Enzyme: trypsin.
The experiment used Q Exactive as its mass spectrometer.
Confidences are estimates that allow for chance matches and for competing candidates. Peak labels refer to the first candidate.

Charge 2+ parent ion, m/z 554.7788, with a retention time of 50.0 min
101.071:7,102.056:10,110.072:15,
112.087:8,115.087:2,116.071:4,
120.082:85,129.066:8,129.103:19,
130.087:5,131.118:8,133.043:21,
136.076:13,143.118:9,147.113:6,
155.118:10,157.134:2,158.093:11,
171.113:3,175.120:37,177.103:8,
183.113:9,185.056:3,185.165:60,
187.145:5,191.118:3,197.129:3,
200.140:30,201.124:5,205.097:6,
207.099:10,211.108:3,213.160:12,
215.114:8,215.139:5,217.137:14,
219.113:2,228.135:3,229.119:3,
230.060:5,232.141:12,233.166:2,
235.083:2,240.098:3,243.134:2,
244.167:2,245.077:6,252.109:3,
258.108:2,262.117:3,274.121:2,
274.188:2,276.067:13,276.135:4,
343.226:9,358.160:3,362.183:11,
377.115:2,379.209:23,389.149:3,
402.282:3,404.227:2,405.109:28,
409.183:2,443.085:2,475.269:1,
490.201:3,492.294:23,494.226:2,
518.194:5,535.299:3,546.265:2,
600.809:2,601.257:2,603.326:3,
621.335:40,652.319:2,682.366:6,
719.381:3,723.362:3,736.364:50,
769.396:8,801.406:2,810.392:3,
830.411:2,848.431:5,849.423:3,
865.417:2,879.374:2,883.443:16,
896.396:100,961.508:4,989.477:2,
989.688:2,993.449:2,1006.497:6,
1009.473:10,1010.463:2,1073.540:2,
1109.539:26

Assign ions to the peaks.
102.056 is E immonium | 112.087 is R-NH3 immonium | 120.082 is F immonium | 133.043 is C(cam) immonium | 158.093 is y1-NH3+ | 175.120 is y1+ | 177.103 is internal FG-CO | 185.165 is a2+ | 205.097 is internal FG | 213.160 is b2+ | 215.114 is y2-NH3+ | 215.139 is internal EI-CO | 232.141 is y2+ | 243.134 is internal EI | 245.077 is internal DE | 274.121 is internal LC[+57.0215] | 276.067 is internal C[+57.0215]D | 358.160 is internal DEI | 362.183 is y3-NH3+ | 379.209 is y3+ | 389.149 is internal LC[+57.0215]D | 405.109 is internal C[+57.0215]DE | 475.269 is y4-NH3+ | 492.294 is y4+ | 518.194 is internal LC[+57.0215]DE | 546.265 is precursor-NH3++ | 603.326 is y5-H2O+ | 621.335 is y5+ | 736.364 is y6+ | 879.374 is y7-NH3+ | 896.396 is y7+ | 1009.473 is y8+

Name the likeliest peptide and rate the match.
#1 VLC[+57.0215]DEIFGR, high

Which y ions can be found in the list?
y1, y2, y3, y4, y5, y6, y7 and y8.

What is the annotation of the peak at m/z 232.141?
The ion at m/z 232.141 is y2+, corresponding to the last 2 residues (GR), charge 1+.

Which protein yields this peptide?
site-specific DNA-methyltransferase (adenine-specific) (TPHV1_90024, A0A0B7H2B9, Treponema phagedenis), residues 129 to 137; number of other genes with the same peptide: 1.